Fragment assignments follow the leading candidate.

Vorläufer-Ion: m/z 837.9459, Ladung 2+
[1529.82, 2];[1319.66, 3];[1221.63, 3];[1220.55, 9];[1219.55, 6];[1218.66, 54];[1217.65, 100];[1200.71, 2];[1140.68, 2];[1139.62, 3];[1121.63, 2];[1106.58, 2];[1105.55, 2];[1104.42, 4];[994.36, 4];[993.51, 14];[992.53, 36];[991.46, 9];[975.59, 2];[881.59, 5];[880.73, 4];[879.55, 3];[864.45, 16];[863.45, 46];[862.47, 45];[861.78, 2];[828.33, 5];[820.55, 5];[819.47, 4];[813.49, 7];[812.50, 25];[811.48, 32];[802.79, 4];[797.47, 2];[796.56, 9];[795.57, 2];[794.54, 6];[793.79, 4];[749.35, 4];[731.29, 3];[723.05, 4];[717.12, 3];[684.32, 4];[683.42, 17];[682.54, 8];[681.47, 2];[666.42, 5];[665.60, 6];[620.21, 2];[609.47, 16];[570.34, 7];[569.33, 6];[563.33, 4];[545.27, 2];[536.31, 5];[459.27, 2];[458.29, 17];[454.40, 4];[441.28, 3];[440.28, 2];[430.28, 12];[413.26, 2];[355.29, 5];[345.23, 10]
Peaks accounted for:
ion	m/z
y4	536.31
y6	796.56
y8	992.53
y10	1217.65
y10++	609.47
y12++	723.05
b3	345.23
b4	458.29
b8	879.55
b10	1139.62
y10-NH3	1200.71
b4-H2O	440.28
b4-NH3	441.28
b8-NH3	862.47
b10-H2O	1121.63
a4	430.28
y5 or b6	683.42
b4 isotope	459.27
y6 isotope	797.47
y8 isotope	993.51
b10 isotope	1140.68
y10 isotope	1218.66
Candidates, best first:
1) TENIPQPVLFNFQK | secure
Matched intensity: 56%
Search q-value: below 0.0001

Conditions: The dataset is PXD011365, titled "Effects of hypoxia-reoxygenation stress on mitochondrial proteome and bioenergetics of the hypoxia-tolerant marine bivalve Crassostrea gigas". organism=Magallana gigas. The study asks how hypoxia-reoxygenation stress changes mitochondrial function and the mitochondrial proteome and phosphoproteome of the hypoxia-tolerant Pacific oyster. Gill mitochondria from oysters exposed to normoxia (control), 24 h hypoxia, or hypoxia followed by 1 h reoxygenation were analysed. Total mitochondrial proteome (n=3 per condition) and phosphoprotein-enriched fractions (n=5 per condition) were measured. Experimental condition: material: gill mitochondria; extract: phosphoprotein-enriched mitochondrial proteins. Digest: trypsin. Fragment masses are of low resolution, good to about 0.5 m/z.